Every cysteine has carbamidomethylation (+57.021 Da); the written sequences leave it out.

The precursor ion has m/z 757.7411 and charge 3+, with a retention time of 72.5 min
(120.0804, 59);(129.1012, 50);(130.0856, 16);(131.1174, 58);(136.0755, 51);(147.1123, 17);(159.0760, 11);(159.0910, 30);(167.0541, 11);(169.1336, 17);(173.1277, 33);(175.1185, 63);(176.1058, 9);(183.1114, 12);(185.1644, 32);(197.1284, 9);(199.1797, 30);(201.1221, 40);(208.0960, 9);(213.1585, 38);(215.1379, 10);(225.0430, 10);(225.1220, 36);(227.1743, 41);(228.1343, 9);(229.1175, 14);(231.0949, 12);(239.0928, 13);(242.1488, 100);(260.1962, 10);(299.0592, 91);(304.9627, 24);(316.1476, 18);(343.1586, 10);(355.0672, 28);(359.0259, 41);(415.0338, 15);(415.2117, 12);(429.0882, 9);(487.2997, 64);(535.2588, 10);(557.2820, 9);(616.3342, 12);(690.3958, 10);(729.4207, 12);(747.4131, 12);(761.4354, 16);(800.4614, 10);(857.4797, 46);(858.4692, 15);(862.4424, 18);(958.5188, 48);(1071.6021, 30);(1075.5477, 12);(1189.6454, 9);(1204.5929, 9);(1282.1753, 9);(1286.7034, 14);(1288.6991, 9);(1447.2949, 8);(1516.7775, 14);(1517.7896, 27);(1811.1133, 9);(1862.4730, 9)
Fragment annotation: y(1) (175.1185); b(2)-NH3 (225.1220); b(2) (242.1488); int(DSL) (316.1476); int(QVD) (343.1586); y(4) (487.2997); y(5) (616.3342); y(6) (729.4207); y(7) (800.4614); y(8) (857.4797); y(9) (958.5188); y(10) (1071.6021); y(12) (1286.7034); y(14) (1516.7775)
Peptide: LQVDSLVTESQLTGALEPSKR
Confidence in the match: 0.99
Competing matches: -
PTMs: none
Monoisotopic mass: 2270.2118 Da
Intensity explained: 31%
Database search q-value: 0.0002
Protein match: Nephrocystin-1 (Nphp1, Q9QY53)
Residues: 22-42
Measured neutral mass: 2270.201 Da
Looks chimeric with: LVVENVDVLTQMR [z=2] - b(2) (213.1585); y(6) (747.4131); y(7) (862.4424); y(9) (1075.5477); y(10) (1204.5929)

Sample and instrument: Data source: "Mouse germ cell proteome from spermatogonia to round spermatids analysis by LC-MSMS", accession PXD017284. Species: Mus musculus. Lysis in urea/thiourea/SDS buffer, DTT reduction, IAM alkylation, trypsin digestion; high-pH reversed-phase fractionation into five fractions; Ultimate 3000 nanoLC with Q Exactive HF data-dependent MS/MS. Sample conditions: material: male germ cells; fraction: fraction 3. The enzyme used for digestion was trypsin. The fragmentation method was HCD, and the measurements were made on Q Exactive HF.